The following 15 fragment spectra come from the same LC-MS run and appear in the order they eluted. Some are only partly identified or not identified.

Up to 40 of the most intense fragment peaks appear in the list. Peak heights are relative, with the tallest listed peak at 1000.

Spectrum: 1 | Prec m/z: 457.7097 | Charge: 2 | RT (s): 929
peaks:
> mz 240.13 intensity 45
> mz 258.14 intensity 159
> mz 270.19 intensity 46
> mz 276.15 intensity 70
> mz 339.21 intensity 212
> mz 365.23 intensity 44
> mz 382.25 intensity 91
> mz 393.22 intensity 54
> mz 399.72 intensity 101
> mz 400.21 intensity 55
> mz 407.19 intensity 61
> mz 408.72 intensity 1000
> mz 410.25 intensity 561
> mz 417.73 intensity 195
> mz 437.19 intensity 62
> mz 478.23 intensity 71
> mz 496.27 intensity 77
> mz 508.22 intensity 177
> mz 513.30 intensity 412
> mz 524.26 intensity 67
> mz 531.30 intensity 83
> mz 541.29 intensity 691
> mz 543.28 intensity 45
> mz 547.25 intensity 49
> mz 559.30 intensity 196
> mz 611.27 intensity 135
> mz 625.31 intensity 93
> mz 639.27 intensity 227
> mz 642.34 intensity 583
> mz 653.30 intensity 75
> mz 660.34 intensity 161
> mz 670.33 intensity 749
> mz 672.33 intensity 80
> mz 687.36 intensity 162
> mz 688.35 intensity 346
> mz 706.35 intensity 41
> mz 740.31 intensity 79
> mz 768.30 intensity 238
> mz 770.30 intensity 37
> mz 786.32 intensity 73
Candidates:
1. RLS[Phospho]AMEK: 99%
Modifications: phosphorylation on S3
Elemental formula: C34H64N11O14PS
Precursor mass error: -4.8 ppm
Matched intensity: 60%
Bonds covered: 5 of 6
Assigned peaks:
258.14	y2-H2O
270.19	b2
276.15	y2
339.21	b3-H3PO4
407.19	y3
408.72	precursor-H3PO4++
410.25	b4-H3PO4
437.19	b3
478.23	y4
508.22	b4
541.29	b5-H3PO4
547.25	y5-H3PO4
611.27	a5
639.27	b5
670.33	b6-H3PO4
740.31	a6
768.30	b6

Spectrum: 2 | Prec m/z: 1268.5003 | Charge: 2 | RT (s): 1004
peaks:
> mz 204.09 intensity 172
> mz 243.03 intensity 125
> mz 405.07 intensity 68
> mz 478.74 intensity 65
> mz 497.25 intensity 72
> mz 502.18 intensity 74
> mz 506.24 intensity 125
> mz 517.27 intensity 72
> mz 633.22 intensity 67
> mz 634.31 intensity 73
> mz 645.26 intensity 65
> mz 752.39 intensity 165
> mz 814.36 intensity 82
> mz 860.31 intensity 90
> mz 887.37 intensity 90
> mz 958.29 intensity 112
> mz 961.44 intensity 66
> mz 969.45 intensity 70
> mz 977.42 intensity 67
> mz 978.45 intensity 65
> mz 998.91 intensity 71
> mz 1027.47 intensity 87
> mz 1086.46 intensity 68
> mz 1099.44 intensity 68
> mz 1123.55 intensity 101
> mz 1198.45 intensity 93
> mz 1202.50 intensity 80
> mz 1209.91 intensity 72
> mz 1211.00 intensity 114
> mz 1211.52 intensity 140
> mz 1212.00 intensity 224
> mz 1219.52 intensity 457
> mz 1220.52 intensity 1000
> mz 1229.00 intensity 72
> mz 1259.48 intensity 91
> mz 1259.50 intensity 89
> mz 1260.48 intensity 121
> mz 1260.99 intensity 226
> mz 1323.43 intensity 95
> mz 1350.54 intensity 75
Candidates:
1. DTTS[Phospho]DKDDSLGSQQTNEQC[Carbamidomethyl]AQK: 40%
2. DT[Phospho]TSDKDDSLGSQQTNEQC[Carbamidomethyl]AQK: 15%
3. DTT[Phospho]SDKDDSLGSQQTNEQC[Carbamidomethyl]AQK: 15%
4. DTTSDKDDSLGS[Phospho]QQTNEQC[Carbamidomethyl]AQK: 10%
The doubt is over which residue is modified.
Assigned peaks, taking the likeliest candidate:
502.18	b5-H3PO4
506.24	y4
634.31	y5
860.31	b8-H3PO4
958.29	b8
978.45	y8
1202.50	y21-NH3++
1211.00	y21++
1219.52	precursor-H3PO4++
1259.50	precursor-H2O++

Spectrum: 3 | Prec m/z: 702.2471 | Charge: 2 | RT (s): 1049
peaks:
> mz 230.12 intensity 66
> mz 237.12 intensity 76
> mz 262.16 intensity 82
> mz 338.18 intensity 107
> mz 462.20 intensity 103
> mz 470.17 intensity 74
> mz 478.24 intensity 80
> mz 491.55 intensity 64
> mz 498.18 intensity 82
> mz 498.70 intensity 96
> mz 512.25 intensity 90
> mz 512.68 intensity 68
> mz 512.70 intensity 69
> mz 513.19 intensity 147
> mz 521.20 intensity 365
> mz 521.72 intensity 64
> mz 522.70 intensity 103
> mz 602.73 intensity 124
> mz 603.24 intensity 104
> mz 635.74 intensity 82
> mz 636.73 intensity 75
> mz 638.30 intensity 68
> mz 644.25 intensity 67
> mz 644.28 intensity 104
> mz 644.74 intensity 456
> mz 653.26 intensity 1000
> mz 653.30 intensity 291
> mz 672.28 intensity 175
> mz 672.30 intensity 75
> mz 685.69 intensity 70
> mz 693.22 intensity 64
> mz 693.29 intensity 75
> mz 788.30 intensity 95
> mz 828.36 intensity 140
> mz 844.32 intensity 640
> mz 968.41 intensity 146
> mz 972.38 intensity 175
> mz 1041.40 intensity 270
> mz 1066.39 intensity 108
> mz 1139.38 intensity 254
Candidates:
1. TYS[Phospho]QGDC[Carbamidomethyl]SYSR: 99%
Modifications: phosphorylation on S3 and carbamidomethylation on C7
Elemental formula: C53H79N16O25PS
Precursor mass error: -4.6 ppm
Matched intensity: 51%
Bonds covered: 5 of 10
Assigned peaks:
237.12	a2
462.20	b4-H3PO4
512.25	y4
521.20	y9-H3PO4++
602.73	y10-H3PO4++
653.26	precursor-H3PO4++
672.28	y5
844.32	y7
972.38	y8
1041.40	y9-H3PO4
1139.38	y9

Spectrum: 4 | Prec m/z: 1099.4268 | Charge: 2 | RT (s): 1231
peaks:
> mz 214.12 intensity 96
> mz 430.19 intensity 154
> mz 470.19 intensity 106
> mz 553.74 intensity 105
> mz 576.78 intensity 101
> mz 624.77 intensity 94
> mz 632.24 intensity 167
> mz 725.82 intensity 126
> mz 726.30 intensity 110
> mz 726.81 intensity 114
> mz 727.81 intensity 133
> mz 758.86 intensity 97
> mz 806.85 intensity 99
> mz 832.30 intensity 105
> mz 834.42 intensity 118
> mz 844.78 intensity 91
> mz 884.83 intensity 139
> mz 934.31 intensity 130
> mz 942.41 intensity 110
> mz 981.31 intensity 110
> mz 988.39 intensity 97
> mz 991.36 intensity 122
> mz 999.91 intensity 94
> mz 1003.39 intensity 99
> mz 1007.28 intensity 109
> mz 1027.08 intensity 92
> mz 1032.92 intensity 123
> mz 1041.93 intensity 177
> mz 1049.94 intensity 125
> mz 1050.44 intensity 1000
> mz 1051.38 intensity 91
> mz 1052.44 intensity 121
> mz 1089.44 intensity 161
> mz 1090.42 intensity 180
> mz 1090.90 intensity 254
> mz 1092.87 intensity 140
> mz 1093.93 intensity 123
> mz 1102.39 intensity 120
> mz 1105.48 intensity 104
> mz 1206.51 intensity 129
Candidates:
1. TDNVSDFSESS[Phospho]DSENSNKR: 45%
2. TDNVSDFSES[Phospho]SDSENSNKR: 35%
The doubt is over which residue is modified.
Assigned peaks, taking the likeliest candidate:
430.19	b4
632.24	b6
834.42	y7
884.83	y15++
942.41	y17-H3PO4++
999.91	y18-H3PO4++
1050.44	precursor-H3PO4++
1090.42	precursor-H2O++
1090.90	precursor-NH3++
1105.48	y10-H3PO4

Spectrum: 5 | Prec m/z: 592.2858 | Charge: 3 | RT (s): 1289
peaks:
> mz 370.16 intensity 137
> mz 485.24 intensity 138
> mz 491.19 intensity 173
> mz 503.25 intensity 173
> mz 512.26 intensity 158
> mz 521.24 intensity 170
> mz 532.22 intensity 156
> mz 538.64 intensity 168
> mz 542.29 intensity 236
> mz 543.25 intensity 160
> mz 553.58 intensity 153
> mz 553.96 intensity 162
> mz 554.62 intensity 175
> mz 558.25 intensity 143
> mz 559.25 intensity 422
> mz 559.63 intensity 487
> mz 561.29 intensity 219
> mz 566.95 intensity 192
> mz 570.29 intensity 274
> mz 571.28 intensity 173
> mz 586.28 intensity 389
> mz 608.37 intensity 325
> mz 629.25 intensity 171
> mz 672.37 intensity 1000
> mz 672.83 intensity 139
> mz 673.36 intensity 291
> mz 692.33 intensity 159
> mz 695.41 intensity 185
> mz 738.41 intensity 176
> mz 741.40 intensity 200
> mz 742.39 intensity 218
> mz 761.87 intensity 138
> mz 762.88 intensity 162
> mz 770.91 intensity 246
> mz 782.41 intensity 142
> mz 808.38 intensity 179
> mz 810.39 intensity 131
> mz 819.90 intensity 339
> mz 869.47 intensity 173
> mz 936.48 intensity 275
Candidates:
1. HPTGNSITKS[Phospho]PPLM[Oxidation]AK: 55%
Assigned peaks:
503.25	b10-H3PO4++
543.25	b10-H2O++
559.63	precursor-H3PO4+++
570.29	internal PTGNSI
586.28	precursor-H2O+++
608.37	y6-CH4SO
672.37	y6
741.40	y7-H3PO4
761.87	y14-H2O++
808.38	b8
810.39	y15-H2O++
936.48	b9

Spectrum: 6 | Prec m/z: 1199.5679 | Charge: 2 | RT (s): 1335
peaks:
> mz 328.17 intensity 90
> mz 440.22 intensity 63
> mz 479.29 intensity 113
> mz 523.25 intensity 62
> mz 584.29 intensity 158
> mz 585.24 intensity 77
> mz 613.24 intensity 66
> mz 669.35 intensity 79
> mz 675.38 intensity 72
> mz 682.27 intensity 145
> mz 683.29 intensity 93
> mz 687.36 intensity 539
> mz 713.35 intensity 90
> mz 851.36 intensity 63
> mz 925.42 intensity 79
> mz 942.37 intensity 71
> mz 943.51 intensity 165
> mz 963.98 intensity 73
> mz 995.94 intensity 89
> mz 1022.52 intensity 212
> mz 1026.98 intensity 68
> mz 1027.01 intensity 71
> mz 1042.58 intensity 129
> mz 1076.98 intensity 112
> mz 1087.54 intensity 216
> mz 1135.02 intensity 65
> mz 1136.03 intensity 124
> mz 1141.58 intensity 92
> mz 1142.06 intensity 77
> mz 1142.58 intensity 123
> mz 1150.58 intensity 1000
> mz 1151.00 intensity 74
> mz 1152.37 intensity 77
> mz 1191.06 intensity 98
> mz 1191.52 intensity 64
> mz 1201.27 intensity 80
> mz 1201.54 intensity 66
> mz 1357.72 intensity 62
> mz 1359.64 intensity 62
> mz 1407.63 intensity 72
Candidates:
1. KES[Phospho]KEEETSIDVAGKPNEVTK: 70%
2. KESKEEET[Phospho]SIDVAGKPNEVTK: 15%
3. KESKEEETS[Phospho]IDVAGKPNEVTK: 5%
The doubt is over which residue is modified.
Assigned peaks, taking the likeliest candidate:
669.35	y6-H2O
682.27	b5
687.36	y6
713.35	b6-H3PO4
943.51	y9
1042.58	y10
1150.58	precursor-H3PO4++
1357.72	y13

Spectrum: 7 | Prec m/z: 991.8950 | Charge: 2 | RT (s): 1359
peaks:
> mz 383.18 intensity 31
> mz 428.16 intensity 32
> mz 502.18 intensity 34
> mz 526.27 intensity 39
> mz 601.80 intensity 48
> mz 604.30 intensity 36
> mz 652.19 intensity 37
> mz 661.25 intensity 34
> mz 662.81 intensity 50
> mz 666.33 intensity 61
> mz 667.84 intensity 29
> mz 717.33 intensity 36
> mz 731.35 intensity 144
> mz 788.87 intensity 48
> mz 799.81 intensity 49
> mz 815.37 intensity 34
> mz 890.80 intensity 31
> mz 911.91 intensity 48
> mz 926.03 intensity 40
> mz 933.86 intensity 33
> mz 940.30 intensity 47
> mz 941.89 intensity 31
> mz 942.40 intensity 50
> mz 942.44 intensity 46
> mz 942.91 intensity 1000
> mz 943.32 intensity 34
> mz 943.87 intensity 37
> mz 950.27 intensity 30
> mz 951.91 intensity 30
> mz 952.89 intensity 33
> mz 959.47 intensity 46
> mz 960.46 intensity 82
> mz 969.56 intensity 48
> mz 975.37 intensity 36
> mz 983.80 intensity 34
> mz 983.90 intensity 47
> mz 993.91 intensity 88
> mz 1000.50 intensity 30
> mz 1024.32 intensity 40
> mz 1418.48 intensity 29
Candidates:
1. [Gln->pyro-Glu]-QES[Phospho]DEESRPQNANYPR: 60%
Assigned peaks:
601.80	y10++
666.33	y11++
717.33	y6-NH3
942.44	y8-NH3
942.91	precursor-H3PO4++
959.47	y8
1024.32	b8

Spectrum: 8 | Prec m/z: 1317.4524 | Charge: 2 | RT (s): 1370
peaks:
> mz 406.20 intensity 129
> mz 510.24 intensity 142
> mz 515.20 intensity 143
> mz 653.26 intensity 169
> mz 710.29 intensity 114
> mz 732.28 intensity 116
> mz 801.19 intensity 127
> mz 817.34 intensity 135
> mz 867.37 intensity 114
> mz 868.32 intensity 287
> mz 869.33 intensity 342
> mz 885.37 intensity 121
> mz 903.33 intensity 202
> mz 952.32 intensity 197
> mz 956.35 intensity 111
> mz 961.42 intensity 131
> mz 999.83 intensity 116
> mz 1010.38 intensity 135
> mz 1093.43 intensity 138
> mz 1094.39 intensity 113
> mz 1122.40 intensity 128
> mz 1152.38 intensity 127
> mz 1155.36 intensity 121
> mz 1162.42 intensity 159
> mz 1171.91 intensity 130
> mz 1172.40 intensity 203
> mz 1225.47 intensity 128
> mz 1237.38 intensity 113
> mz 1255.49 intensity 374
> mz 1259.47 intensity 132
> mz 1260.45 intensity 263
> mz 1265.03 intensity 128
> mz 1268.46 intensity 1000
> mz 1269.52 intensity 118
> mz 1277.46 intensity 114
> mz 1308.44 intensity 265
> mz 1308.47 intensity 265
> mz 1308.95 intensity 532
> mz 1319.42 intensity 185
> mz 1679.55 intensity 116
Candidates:
1. YESYGMHSDDDANS[Phospho]DASSAC[Carbamidomethyl]SER: 40%
2. YESYGMHS[Phospho]DDDANSDASSAC[Carbamidomethyl]SER: 15%
The doubt is over which residue is modified.
Assigned peaks, taking the likeliest candidate:
867.37	y8
868.32	b7
903.33	y17-H3PO4++
952.32	y17++
1122.40	y21-H3PO4++
1162.42	y21-H2O++
1268.46	precursor-H3PO4++
1308.44	precursor-H2O++
1308.95	precursor-NH3++
1679.55	y15

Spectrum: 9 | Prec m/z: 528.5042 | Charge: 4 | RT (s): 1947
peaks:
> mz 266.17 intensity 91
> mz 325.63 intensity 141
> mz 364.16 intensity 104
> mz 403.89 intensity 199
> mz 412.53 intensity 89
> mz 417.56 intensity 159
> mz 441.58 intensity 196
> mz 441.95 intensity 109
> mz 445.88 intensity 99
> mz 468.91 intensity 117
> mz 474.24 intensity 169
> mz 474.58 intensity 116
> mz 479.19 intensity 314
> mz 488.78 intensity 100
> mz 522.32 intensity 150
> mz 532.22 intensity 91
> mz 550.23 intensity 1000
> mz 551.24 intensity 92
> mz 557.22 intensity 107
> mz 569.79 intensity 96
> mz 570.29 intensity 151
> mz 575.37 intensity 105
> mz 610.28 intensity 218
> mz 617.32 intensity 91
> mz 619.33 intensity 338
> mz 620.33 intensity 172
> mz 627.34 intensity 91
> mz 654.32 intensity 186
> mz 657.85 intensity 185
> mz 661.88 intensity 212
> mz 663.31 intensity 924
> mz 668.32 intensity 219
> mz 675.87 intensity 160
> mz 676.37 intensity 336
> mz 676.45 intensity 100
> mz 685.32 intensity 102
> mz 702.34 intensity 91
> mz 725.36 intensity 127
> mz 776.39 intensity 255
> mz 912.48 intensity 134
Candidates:
1. TDS[Phospho]RDKPLKDVIIADC[Carbamidomethyl]GK: 60%
2. T[Phospho]DSRDKPLKDVIIADC[Carbamidomethyl]GK: 30%
The doubt is over which residue is modified.
Assigned peaks, taking the likeliest candidate:
364.16	y3
445.88	b11+++
479.19	y4
532.22	y5-H2O
550.23	y5
557.22	b5-H3PO4
569.79	b10-H3PO4++
610.28	b10-NH3++
619.33	b11-H3PO4++
663.31	y6
668.32	b11++
675.87	b12-H3PO4++
685.32	b6-H3PO4
776.39	y7

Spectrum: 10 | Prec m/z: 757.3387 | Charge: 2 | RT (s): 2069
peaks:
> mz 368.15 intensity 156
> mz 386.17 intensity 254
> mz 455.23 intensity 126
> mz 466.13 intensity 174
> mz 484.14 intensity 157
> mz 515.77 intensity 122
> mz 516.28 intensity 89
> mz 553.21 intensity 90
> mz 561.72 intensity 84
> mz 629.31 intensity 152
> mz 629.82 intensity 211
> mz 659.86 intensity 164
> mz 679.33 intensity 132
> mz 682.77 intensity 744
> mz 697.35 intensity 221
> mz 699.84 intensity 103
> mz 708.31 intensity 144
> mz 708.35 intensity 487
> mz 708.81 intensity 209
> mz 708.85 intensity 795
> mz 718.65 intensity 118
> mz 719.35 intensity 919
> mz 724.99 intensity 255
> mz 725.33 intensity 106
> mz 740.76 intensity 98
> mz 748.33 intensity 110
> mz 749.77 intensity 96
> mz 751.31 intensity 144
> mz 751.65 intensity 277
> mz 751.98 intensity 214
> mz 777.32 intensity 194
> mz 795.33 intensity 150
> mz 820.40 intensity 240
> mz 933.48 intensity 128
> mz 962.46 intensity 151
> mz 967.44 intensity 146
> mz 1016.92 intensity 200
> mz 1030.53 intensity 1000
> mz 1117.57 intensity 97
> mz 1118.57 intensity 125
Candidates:
1. SAS[Phospho]ASPLTPC[Carbamidomethyl]SVTR: 75%
2. S[Phospho]ASASPLTPC[Carbamidomethyl]SVTR: 5%
3. SASAS[Phospho]PLTPC[Carbamidomethyl]SVTR: 5%
The doubt is over which residue is modified.
Assigned peaks, taking the likeliest candidate:
386.17	b5-H3PO4
466.13	b5-H2O
484.14	b5
515.77	y9++
629.31	y12-H3PO4++
629.82	y12-H3PO4++ isotope
697.35	b8-H3PO4
708.35	precursor-H3PO4++
708.85	precursor-H3PO4++ isotope
719.35	y6
748.33	precursor-H2O++
777.32	b8-H2O
795.33	b8
820.40	y7
933.48	y8
1030.53	y9
1117.57	y10
1118.57	y10 isotope

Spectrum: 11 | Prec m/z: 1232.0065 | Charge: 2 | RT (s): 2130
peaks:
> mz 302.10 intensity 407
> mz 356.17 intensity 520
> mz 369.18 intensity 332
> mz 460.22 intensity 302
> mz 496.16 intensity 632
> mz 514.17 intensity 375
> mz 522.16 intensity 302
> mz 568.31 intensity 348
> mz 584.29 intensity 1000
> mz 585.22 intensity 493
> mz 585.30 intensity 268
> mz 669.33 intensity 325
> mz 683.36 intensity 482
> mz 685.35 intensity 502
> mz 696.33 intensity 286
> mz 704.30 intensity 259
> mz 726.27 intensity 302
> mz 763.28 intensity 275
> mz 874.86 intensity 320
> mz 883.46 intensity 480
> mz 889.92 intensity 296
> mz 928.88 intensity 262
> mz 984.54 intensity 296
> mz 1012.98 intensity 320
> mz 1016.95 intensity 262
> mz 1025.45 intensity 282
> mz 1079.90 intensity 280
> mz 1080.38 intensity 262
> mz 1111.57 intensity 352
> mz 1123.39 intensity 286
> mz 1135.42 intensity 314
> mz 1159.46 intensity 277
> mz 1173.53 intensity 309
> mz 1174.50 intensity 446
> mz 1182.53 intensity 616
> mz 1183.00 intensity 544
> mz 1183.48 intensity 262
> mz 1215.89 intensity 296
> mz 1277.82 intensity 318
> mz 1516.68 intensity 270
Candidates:
1. [Gln->pyro-Glu]-QDDATGAGQDS[Phospho]ENEVSLVSGHQR: 55%
2. [Gln->pyro-Glu]-QDDAT[Phospho]GAGQDSENEVSLVSGHQR: 5%
The doubt is over which residue is modified.
Assigned peaks, taking the likeliest candidate:
496.16	b5-H2O
514.17	b5
584.29	y5
669.33	y12-NH3++
683.36	y6
883.46	y8
1016.95	y19-H2O++
1111.57	y10
1183.00	precursor-H3PO4++

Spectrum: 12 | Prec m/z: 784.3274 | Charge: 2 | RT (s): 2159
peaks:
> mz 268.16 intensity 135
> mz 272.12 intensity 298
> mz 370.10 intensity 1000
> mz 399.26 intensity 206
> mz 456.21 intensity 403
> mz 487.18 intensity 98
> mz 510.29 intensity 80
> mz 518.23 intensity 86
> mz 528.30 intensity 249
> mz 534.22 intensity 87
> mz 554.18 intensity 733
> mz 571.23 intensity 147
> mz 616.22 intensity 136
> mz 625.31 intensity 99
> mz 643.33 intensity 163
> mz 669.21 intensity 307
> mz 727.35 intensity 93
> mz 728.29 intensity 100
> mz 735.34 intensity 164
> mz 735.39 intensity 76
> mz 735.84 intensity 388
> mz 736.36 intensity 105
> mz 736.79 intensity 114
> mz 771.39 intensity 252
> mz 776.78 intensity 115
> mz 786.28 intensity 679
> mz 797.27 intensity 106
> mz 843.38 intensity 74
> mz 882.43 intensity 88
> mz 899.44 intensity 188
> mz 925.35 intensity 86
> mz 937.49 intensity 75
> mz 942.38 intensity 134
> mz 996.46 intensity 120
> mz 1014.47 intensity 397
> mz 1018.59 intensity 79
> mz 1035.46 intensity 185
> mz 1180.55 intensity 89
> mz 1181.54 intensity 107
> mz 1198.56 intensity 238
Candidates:
1. ATLLEDQQDPSPSS[Phospho]: 55%
2. ATLLEDQQDPSPS[Phospho]S: 40%
The doubt is over which residue is modified.
Assigned peaks, taking the likeliest candidate:
268.16	b3-H2O
272.12	y3-H3PO4
370.10	y3
399.26	b4
456.21	y5-H3PO4
510.29	b5-H2O
528.30	b5
554.18	y5
571.23	y6-H3PO4
625.31	b6-H2O
643.33	b6
669.21	y6
735.34	precursor-H3PO4++
771.39	b7
797.27	y7
899.44	b8
942.38	y9-H3PO4
996.46	b9-H2O
1014.47	b9
1180.55	b11-H2O
1198.56	b11

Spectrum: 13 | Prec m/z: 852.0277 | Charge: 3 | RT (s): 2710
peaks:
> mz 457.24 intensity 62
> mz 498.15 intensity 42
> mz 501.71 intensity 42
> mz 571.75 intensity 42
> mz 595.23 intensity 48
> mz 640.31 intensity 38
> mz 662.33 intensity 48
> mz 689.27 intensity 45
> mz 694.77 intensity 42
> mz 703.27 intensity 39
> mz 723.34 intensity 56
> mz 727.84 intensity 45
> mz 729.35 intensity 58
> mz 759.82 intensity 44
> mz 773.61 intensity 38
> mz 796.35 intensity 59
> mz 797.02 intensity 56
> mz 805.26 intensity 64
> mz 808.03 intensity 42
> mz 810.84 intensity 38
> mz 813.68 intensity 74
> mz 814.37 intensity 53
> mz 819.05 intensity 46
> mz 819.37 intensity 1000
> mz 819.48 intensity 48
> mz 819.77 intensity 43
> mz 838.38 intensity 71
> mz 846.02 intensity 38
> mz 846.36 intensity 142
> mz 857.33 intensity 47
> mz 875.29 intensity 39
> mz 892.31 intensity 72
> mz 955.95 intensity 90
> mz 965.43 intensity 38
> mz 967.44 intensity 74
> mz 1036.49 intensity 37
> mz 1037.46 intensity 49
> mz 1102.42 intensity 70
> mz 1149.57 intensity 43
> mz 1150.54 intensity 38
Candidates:
1. S[Phospho]SDKFC[Carbamidomethyl]SPISSELAQNHEFYK: 55%
2. SS[Phospho]DKFC[Carbamidomethyl]SPISSELAQNHEFYK: 35%
3. SSDKFC[Carbamidomethyl]S[Phospho]PISSELAQNHEFYK: 10%
The doubt is over which residue is modified.
Assigned peaks, taking the likeliest candidate:
457.24	y3
498.15	b4
595.23	b10++
694.77	b12-NH3++
703.27	b12++
723.34	y5
759.82	b13++
805.26	b6
819.37	precursor-H3PO4+++
846.02	precursor-H2O+++
846.36	precursor-NH3+++
892.31	b7
965.43	y7
1036.49	y8
1102.42	b9
1149.57	y9
1150.54	y19++

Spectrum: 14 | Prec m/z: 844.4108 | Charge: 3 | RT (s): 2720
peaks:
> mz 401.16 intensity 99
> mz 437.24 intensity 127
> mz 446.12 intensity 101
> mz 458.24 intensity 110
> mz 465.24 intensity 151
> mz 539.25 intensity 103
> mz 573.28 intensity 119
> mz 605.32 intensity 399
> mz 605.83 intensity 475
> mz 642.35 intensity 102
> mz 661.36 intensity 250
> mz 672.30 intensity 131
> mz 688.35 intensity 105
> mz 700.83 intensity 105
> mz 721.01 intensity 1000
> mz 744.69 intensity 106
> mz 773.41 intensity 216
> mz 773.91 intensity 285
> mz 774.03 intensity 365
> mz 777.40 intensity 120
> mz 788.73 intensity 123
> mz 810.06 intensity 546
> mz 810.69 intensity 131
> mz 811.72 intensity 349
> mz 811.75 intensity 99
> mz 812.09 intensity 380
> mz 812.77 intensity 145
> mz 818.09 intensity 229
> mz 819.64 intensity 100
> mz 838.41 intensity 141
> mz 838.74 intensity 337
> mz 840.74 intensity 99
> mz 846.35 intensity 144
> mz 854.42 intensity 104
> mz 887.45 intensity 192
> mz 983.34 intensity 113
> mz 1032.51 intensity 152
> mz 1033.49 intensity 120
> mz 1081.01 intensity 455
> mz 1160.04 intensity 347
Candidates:
1. VLSAPPHFHFGQTNRT[Phospho]PEFLR: 45%
2. VLSAPPHFHFGQT[Phospho]NRTPEFLR: 10%
The doubt is over which residue is modified.
Assigned peaks, taking the likeliest candidate:
661.36	y5
744.69	y18+++
811.75	precursor-H3PO4+++
838.41	precursor-H2O+++
838.74	precursor-NH3+++
1081.01	y17++
1160.04	y19++

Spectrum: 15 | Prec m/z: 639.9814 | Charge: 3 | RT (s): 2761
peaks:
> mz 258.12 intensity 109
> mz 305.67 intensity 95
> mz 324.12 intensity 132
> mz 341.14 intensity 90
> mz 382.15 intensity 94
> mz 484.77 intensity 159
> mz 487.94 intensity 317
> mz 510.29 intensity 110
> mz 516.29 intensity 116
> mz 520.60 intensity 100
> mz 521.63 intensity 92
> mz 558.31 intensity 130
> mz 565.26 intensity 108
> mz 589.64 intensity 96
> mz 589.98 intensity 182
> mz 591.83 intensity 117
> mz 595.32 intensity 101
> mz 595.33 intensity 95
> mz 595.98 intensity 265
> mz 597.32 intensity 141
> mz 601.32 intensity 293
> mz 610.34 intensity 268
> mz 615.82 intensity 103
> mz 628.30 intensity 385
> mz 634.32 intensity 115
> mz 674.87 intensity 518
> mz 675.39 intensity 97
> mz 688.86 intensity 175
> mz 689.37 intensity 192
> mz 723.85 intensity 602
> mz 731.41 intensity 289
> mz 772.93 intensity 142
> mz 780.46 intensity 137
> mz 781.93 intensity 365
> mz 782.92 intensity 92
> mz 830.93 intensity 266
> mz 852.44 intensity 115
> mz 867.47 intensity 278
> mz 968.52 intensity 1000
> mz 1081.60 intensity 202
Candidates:
1. EQTLS[Phospho]PTITSGLHNIAR: 98%
Modifications: phosphorylation on S5
Elemental formula: C78H133N24O30P
Precursor mass error: -6.9 ppm
Matched intensity: 55%
Bonds covered: 8 of 16
Assigned peaks:
305.67	y5++
341.14	b3-H2O
484.77	y9++
520.60	y14+++
591.83	y11++
610.34	y5
634.32	precursor-NH3+++
674.87	y13-H3PO4++
723.85	y13++
731.41	y14-H3PO4++
781.93	y15-H3PO4++
830.93	y15++
852.44	b8-H3PO4
867.47	y8
968.52	y9
1081.60	y10

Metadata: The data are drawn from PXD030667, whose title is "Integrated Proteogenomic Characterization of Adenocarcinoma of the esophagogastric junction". The biological source of the sample is Homo sapiens. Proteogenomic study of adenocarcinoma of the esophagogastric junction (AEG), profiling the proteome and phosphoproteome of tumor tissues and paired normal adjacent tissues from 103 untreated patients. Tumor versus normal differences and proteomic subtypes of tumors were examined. The sample was digested using trypsin. Note that the instrument was autoflex.